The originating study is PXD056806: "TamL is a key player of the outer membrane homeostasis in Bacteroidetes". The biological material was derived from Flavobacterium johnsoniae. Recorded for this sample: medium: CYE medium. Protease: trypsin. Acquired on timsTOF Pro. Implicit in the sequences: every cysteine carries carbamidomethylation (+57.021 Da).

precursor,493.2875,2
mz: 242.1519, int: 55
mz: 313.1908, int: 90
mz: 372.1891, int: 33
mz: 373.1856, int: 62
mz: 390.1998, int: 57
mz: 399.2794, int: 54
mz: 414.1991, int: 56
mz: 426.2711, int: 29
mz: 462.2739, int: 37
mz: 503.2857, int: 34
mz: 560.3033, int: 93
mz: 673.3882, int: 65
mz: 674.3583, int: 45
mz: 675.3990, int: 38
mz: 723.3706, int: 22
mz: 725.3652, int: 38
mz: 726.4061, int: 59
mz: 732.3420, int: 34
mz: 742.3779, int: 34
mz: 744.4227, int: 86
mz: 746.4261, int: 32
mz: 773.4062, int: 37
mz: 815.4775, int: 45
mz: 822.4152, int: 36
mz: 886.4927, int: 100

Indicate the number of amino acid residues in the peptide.
Number of residues: 10.

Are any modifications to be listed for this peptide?
Negative.

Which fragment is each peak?
390.1998 (y3), 503.2857 (y4), 560.3033 (y5), 673.3882 (y6), 744.4227 (y7), 815.4775 (y8), 886.4927 (y9), 242.1519 (b3), 313.1908 (b4), 426.2711 (b5), 372.1891 (y3-H2O), 726.4061 (y7-H2O), 414.1991 (int GLEN)

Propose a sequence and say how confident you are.
VAAAIGLENK (99%)

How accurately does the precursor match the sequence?
A theoretical m/z of 493.2875 puts the error at +0.1 ppm.

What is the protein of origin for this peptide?
N-acetylglucosamine 6-phosphate deacetylase (SAMN05444388_11825, A0A1M5VK02), residues 335 to 344.

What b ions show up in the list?
b3, b4 and b5.

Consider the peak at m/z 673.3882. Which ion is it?
m/z: 673.3882 | Ion: y6 | Description: the last 6 residues (IGLENK), charge 1+